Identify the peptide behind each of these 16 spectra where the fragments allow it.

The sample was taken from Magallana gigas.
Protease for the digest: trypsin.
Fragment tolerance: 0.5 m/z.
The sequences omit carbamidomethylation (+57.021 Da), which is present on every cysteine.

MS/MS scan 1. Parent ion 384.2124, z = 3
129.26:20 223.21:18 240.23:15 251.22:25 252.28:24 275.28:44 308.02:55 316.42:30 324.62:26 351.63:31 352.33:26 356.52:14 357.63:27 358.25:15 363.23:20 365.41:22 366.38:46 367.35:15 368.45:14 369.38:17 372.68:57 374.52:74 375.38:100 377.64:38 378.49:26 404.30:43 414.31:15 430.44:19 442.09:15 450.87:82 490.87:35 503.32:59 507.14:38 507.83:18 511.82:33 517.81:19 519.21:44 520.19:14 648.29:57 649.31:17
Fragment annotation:
223.21: a2
251.22: b2
275.28: y2
324.62: b6++
374.52: b7++
404.30: y3
450.87: y8++
503.32: y4
507.14: y9++
519.21: b5
520.19: b5 M+1
648.29: b6
649.31: b6 M+1
Peptide matches:
#1 HIGPNEVEKK: 99%
Calculated mass: 1149.6142 Da | Order taken from the database: G3-N5

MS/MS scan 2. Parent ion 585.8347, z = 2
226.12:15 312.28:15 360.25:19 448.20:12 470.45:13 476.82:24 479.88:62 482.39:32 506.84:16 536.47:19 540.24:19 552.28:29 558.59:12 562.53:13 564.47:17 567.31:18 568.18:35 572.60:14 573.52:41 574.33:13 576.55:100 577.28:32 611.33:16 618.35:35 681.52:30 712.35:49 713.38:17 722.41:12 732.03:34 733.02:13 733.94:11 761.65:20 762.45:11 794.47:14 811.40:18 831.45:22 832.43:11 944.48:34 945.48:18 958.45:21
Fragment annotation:
312.28: y2
360.25: b3
479.88: y8++
536.47: y9++
540.24: y4
576.55: parent-H2O++
611.33: y5
712.35: y6
713.38: y6 M+1
811.40: y7
831.45: a8
958.45: y8
Peptide matches:
#1 VLFVTAIDHR: 99%
Calculated mass: 1169.6557 Da | Order taken from the database: I7-D8, H9-R10

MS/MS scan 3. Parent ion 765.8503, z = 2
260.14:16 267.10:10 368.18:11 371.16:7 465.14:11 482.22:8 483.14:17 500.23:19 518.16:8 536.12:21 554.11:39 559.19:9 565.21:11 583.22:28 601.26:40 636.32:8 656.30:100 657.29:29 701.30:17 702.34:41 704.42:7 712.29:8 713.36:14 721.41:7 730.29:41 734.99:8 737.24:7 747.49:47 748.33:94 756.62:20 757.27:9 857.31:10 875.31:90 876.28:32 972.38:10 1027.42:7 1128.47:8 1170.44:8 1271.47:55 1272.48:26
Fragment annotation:
260.14: y3
559.19: y6
601.26: b6-H2O
636.32: b12++
656.30: y7
657.29: y7 M+1
704.42: b14-H2O++
713.36: b14++ or y14-H2O++
730.29: b7-NH3
747.49: b7
756.62: parent-H2O++
857.31: b8-H2O
875.31: b8
876.28: b8 M+1
972.38: b9
1027.42: y10
1128.47: y11
1170.44: b11
1271.47: b12
1272.48: b12 M+1
Peptide matches:
#1 SGEETDKQPPTTPGS: 99%
Calculated mass: 1529.6845 Da | Order taken from the database: S1-E4, D6-K7, P10-T11, P13-S15

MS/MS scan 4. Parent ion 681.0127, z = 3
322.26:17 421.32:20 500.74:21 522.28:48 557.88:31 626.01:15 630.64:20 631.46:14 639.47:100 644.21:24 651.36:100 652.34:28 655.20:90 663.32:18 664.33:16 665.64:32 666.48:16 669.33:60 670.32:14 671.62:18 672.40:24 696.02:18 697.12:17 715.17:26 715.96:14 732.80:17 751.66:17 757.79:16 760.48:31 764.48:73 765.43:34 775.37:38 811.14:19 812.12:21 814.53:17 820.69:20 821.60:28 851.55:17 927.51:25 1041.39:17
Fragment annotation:
322.26: y2
421.32: y3
500.74: b9++
522.28: y4
557.88: b10++
639.47: b11++
651.36: y5
652.34: y5 M+1
669.33: b6-NH3 or y11-H2O++
696.02: b12++
760.48: b13++
764.48: y6
765.43: y6 M+1
811.14: b14++
814.53: b7
851.55: b15-H2O++
927.51: y7
Peptide matches:
#1 LSDKELQDANYLETVFR: 99%
Calculated mass: 2040.0164 Da | Order taken from the database: L1-Q7, D8-A9, F16-R17

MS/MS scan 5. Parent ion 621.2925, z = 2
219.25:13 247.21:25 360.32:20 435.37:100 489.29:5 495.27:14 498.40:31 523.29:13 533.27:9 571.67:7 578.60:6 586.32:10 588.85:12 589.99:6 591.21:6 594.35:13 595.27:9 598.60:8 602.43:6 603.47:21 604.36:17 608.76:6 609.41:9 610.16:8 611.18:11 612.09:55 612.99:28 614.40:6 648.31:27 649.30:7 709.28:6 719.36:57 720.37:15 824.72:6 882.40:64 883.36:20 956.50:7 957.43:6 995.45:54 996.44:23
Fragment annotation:
219.25: a2
247.21: b2
360.32: b3
489.29: y8-H2O++
495.27: a4
498.40: y8++
523.29: b4
533.27: y4
571.67: y9++
594.35: b5
612.09: parent-H2O++
648.31: y5
649.30: y5 M+1
709.28: b6
719.36: y6
720.37: y6 M+1
882.40: y7
883.36: y7 M+1
995.45: y8
996.44: y8 M+1
Peptide matches:
#1 VFLYADNEDR: 99%
Calculated mass: 1240.5724 Da | Order taken from the database: N7-R10

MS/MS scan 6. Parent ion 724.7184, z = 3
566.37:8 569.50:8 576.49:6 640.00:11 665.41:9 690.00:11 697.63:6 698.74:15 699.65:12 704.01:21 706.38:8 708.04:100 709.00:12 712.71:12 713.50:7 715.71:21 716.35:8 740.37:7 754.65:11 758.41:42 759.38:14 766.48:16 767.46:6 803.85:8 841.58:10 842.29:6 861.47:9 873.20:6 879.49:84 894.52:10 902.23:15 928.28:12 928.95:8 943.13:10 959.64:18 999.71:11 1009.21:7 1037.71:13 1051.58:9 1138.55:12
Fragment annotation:
566.37: y4
640.00: b12++
665.41: y5
704.01: b13++
708.04: y12++
740.37: b7-H2O
754.65: b14++
758.41: b7
759.38: b7 M+1
766.48: y6
767.46: y6 M+1
803.85: b15++
861.47: b16++
894.52: y7
943.13: b17++
999.71: b18++
1051.58: b10
Peptide matches:
#1 SHYGTVIPPVVQQTVDYLR: 99%
Calculated mass: 2171.1375 Da | Order taken from the database: S1-I7, P8-V10, V11-Q12

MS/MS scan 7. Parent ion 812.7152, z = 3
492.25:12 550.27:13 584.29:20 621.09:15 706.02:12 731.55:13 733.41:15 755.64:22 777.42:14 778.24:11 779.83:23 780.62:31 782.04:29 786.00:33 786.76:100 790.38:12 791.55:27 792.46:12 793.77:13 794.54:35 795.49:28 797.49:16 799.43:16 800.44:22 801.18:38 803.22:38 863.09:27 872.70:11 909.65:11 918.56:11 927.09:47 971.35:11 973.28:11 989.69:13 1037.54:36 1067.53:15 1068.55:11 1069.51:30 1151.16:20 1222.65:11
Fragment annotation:
492.25: y4
584.29: b5
733.41: y13++
797.49: y14++
799.43: b14-H2O++
863.09: y15++
927.09: y16++
971.35: b8
973.28: b17++
1037.54: y9 or b18++
Peptide matches:
#1 DLQNIQMQSNQVTDESLESTR: 90%
Calculated mass: 2435.1234 Da | Order taken from the database: D1-I5, S9-L17, E18-R21

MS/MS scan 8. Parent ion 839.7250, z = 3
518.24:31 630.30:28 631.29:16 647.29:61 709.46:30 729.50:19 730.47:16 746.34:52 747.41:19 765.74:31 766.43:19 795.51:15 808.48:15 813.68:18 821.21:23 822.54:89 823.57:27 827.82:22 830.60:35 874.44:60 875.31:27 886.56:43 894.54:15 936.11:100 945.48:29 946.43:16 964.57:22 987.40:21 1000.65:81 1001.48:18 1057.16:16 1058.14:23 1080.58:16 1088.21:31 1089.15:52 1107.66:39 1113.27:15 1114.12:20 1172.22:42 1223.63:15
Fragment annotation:
518.24: y4
630.30: y5-NH3
647.29: y5
709.46: b11++
746.34: y6
747.41: y6 M+1
765.74: b12++
822.54: b13++
874.44: y7
875.31: y7 M+1
886.56: b14++
936.11: b15++
987.40: y8
1000.65: b16++
1058.14: b17++
1107.66: b18++
1172.22: b19++
Peptide matches:
#1 KSEDPEYFEYELLQVEDVER: 90%
Calculated mass: 2516.1595 Da | Order taken from the database: K1-E11

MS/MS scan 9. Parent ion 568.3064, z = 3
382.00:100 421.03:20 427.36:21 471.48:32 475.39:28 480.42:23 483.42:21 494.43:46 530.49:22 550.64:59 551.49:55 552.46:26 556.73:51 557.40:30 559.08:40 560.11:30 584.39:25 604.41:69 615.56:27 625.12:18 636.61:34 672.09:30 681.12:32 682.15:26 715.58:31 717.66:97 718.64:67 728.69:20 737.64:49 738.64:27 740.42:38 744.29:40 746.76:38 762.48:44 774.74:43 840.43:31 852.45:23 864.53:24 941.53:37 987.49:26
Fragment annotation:
471.48: b8++
530.49: y13+++
672.09: y11-H2O++
681.12: y11++
737.64: y12++
762.48: y6
941.53: b8
Peptide matches:
#1 NDIEKIEVPTLFER: 85%
Calculated mass: 1701.8938 Da | Order taken from the database: E4-V8, P9-R14

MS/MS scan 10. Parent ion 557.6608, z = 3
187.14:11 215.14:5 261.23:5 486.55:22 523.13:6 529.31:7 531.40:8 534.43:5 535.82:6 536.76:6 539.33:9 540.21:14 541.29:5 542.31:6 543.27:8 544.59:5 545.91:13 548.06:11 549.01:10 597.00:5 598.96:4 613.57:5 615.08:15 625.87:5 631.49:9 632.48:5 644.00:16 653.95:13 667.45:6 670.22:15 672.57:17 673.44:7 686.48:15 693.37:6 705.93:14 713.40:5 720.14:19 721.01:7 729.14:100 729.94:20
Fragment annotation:
187.14: a2
215.14: b2
261.23: y2
486.55: y12+++
615.08: y10++
631.49: y5
667.45: b6-NH3
672.57: y11++
705.93: b12++
720.14: y12-H2O++
729.14: y12++
Peptide matches:
#1 TLLDKLNELLKENK: 90%
Calculated mass: 1669.9614 Da | Order taken from the database: T1-L2, K5-L9, L10-E12, N13-K14

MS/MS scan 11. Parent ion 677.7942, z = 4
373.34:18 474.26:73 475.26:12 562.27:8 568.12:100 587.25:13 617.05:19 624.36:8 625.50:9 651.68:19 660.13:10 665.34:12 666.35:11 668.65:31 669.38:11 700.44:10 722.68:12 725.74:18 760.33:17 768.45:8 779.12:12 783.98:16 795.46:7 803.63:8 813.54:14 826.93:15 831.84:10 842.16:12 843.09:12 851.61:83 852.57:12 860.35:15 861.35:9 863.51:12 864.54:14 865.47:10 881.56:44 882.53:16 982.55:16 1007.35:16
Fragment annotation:
568.12: y16+++
803.63: b13++
851.61: y16++
860.35: b6
861.35: b6 M+1
1007.35: b7
Peptide matches:
#1 EMLCYYFPDASNNDEKSPVSEGR: 60%

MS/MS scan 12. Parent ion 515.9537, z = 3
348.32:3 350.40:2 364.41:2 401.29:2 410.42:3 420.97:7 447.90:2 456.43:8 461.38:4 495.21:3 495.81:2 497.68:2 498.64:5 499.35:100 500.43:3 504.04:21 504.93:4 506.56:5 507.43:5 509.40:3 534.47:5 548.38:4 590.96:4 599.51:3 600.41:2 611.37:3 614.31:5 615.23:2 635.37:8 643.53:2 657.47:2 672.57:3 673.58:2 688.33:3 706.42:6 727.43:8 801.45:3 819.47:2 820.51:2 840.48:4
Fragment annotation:
348.32: y3
410.42: y8++
461.38: y4
499.35: b9++
548.38: y5
614.31: b5
615.23: b5 M+1
635.37: y6
706.42: y7
727.43: b6
819.47: y8
840.48: b7
Peptide matches:
#1 KLENEILASSLSNK: 99%
Calculated mass: 1544.8410 Da | Order taken from the database: K1-E5, S12-K14

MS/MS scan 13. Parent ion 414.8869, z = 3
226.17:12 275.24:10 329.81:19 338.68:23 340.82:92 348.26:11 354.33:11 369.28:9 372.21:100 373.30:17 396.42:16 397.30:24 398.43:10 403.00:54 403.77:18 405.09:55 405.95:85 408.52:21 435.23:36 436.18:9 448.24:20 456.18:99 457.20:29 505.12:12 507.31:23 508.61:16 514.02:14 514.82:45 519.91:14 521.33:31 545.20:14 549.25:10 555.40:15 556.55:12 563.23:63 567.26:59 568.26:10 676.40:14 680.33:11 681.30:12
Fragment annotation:
275.24: b6-H2O++
338.68: y6++
340.82: b7++
348.26: y3
405.09: b8++
435.23: y4
448.24: b9++
549.25: b11++ or b6-H2O
563.23: y5
567.26: b6
568.26: b6 M+1
676.40: y6
680.33: b7
Peptide matches:
#1 HSAASILQSSNK: 90%
Calculated mass: 1241.6364 Da | Order taken from the database: H1-I6, S10-K12

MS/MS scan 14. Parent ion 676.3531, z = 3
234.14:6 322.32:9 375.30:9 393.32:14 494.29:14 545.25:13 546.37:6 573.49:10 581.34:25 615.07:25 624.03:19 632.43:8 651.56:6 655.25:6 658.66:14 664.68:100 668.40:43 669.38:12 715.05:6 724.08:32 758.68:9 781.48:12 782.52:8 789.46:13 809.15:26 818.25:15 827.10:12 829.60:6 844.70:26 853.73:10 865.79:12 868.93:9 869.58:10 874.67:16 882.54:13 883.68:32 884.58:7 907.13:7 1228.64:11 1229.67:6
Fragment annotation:
234.14: a2
322.32: y2
375.30: b3
393.32: y3
494.29: y4
573.49: b10++
581.34: y5
615.07: b11-H2O++
624.03: b11++
668.40: y6
715.05: b13-H2O++
724.08: b13++
758.68: b14-H2O++
781.48: y7
789.46: b7
809.15: b15-H2O++
818.25: b15++ or y15-H2O++
827.10: y15++
844.70: b16-H2O++
853.73: b16++
874.67: y16-H2O++
882.54: y8
883.68: y16++
1228.64: b11-H2O
Peptide matches:
#1 NFLSDLVDQLTISSTAFR: 99%
Calculated mass: 2026.0371 Da | Order taken from the database: N1-F2, S4-V7, D8-L10, F17-R18

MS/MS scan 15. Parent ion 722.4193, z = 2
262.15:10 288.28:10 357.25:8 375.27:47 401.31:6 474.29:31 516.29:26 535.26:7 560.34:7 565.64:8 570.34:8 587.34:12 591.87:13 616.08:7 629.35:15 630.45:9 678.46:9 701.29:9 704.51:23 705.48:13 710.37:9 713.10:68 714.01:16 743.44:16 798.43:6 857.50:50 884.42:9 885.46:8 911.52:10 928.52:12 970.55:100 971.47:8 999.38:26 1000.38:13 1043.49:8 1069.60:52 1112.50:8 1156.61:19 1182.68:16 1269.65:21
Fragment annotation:
262.15: b2
288.28: y2
357.25: b3-H2O
375.27: b3
401.31: y3
474.29: b4
516.29: y4
535.26: y9++
570.34: b5-NH3
587.34: b5
591.87: y10++
629.35: y5
701.29: b6
713.10: parent-H2O++
743.44: y6
798.43: b7-NH3
857.50: y7
911.52: b8-NH3
928.52: b8
970.55: y8
971.47: y8 M+1
1043.49: b9
1069.60: y9
1156.61: b10
1182.68: y10
1269.65: b11
Peptide matches:
#1 NFLVLNNIDIIR: 99%
Calculated mass: 1442.8245 Da | Order taken from the database: N1-F2

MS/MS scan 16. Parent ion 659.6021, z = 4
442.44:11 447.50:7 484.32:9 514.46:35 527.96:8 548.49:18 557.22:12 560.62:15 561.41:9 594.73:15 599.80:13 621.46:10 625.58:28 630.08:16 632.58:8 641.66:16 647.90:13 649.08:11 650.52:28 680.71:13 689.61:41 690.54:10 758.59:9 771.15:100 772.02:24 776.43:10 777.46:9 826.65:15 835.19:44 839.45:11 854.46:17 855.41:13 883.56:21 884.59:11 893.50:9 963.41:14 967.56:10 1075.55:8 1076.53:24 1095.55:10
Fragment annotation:
447.50: y8++
484.32: b8++
514.46: y13+++
548.49: b9++
557.22: y14+++
625.58: y11++
630.08: b10++
689.61: y12++
758.59: b12++
771.15: y13++
835.19: y14++
854.46: b7
893.50: y8
967.56: b8
1095.55: b9
Peptide matches:
#1 KLAQSYYLQYQENIPTAQIVHK: 90%
Calculated mass: 2634.3806 Da | Order taken from the database: K1-Y7, N13-I14, P15-K22